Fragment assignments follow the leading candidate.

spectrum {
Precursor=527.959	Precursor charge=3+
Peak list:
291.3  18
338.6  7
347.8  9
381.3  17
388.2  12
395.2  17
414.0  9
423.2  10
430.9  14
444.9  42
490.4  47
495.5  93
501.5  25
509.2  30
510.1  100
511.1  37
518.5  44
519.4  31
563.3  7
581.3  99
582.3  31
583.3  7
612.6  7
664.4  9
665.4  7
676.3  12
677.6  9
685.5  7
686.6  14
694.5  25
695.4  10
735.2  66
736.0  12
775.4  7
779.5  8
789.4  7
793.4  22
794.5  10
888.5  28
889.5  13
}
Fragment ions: y5 = 581.3, y5++ = 291.3, y6 = 694.5, y6++ = 347.8, y7 = 793.4, y9++ = 518.5, y12++ = 686.6, y13++ = 735.2, y13+++ = 490.4, b6 = 676.3, b7 = 789.4, b7++ = 395.2, b8 = 888.5, b8++ = 444.9, b9++ = 501.5, y5-H2O = 563.3, y7-H2O = 775.4, y7-H2O++ = 388.2, y5 M+1 = 582.3, y6 M+1 = 695.4, y7 M+1 = 794.5, b8 M+1 = 889.5
Assignment: IPQAHEIVIPSYSK (99%)
Elemental formula: C73H116N18O21 | Calculated mass: 1580.8562 Da | Intensity explained: 58% | Cleavages seen: 7 of 13 | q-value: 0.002 | Protein's organism: Saccharomyces cerevisiae | Observed mass: 1580.855 Da | Termini: one end was not made by the enzyme | Residues whose order the peaks leave open: Q3-H5, P10-K14

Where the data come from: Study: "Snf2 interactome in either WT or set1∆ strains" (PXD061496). Sample origin: Saccharomyces cerevisiae. Recorded for this sample: material: Snf2-GFP affinity purification; extract: GFP nanobody pull-down, in-gel trypsin digest. The digesting enzyme was trypsin. Acquisition instrument: Orbitrap Fusion. Fragment m/z values are accurate only to about 0.5.